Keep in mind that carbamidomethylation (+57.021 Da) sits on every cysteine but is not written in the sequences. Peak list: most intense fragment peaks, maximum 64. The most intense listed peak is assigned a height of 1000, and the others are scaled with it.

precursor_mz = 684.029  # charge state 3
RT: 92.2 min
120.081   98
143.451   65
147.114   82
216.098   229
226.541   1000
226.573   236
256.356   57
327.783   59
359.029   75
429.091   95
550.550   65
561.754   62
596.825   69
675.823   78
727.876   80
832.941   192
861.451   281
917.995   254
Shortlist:
- SQLGPLFDVVDRYSQGLR (prob. 90%)
Theoretical neutral mass: 2049.0643 Da; From protein: Uncharacterized protein (FOMPIDRAFT_97285, S8ECV4); Position in protein: 882-899; Measured neutral mass: 2049.065 Da
Fragment assignments: 120.081 imm(F), 216.098 b2, 596.825 y10²⁺, 727.876 y12²⁺, 832.941 y14²⁺, 861.451 y15²⁺, 917.995 y16²⁺

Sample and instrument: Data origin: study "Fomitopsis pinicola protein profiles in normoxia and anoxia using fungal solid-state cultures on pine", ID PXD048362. The origin of the sample is Fomitopsis pinicola. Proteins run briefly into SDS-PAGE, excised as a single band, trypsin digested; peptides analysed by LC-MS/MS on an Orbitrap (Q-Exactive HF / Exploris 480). The digest was prepared with trypsin. The instrument was Orbitrap Exploris 480.